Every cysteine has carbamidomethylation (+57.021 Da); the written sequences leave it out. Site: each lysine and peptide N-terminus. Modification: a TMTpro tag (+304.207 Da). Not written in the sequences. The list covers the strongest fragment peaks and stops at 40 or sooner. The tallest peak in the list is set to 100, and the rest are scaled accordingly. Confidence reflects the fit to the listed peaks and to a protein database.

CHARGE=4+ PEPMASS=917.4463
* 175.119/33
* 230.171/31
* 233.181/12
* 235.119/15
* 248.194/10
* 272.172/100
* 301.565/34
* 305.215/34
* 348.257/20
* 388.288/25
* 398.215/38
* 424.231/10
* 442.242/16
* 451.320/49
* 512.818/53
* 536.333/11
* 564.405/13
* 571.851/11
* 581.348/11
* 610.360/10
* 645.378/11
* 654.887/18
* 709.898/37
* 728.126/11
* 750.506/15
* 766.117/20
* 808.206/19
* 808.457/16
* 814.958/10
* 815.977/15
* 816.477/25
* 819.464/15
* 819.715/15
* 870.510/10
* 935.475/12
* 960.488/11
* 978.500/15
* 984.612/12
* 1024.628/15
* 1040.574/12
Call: QKHS(ph)APS(ph)PPVS(ph)VGS(ph)EEHPHSVLK (85%)
Modifications: phosphorylation on S4, phosphorylation on S7, phosphorylation on S11 and phosphorylation on S14; Precursor error: +8.0 ppm; Explained intensity: 17%; Backbone bonds with an ion: 4 of 22; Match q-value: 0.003; Source protein: Purine-rich element-binding protein gamma (Purg, Q8R4E6); Position in protein: 153-175; Taxon: Mus musculus; Precursor neutral mass: 3665.756 Da; Order not shown by the fragments: Q1-H17, P18-H19, S20-V21
Peak labels:
mz,ion
305.215,tag ion
451.320,y(1)
536.333,b(4)-H3PO4++
564.405,y(2)
571.851,b(5)-H3PO4++
750.506,y(4)
984.612,y(6)

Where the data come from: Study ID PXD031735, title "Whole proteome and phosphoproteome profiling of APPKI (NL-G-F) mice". Material from Mus musculus was analysed. Sample conditions: material: brain. Digested with trypsin. Precursors were fragmented using HCD; instrument: Q Exactive HF.